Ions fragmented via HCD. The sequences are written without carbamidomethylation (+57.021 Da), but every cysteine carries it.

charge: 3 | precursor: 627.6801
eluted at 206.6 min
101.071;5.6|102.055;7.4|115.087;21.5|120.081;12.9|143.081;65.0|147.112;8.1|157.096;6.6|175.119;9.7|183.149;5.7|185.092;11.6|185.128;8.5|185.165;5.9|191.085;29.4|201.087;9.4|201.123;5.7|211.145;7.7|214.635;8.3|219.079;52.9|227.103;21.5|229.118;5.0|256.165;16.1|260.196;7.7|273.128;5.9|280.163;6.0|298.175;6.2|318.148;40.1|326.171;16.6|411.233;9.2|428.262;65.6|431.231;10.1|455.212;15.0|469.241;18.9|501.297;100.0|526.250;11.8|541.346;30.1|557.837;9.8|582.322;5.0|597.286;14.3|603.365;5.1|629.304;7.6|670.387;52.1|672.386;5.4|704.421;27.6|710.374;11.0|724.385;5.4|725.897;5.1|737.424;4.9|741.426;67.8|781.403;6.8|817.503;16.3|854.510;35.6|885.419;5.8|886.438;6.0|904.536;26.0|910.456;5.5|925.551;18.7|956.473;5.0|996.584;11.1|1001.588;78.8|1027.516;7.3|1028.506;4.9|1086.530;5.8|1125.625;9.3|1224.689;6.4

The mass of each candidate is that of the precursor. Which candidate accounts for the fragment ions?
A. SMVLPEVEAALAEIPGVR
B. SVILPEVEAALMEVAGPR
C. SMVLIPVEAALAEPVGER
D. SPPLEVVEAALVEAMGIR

A, sequence SMVLPEVEAALAEIPGVR. Matched b and y ions by option: 17 for A, 1 for B, 5 for C and 2 for D.

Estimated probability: 0.99
Peak labels: 102.055 -> Imm-E, 115.087 -> int. AA-28, 143.081 -> int. AA, 157.096 -> int. GV, 175.119 -> y1, 183.149 -> int. LP-28, 185.128 -> int. AL, 191.085 -> a2, 201.087 -> int. EA, 201.123 -> int. EV-28, 211.145 -> int. LP, 214.635 -> y4^2, 219.079 -> b2, 227.103 -> int. PE, 229.118 -> int. EV, 256.165 -> int. AAL, 318.148 -> b3, 326.171 -> int. PEV, 411.233 -> y4-17, 428.262 -> y4, 431.231 -> b4, 455.212 -> int. PEVE, 526.250 -> int. PEVEA, 541.346 -> y5, 597.286 -> int. PEVEAA, 670.387 -> y6, 725.897 -> y14^2, 741.426 -> y7, 854.510 -> y8, 925.551 -> y9, 956.473 -> b9, 996.584 -> y10, 1027.516 -> b10, 1125.625 -> y11, 1224.689 -> y12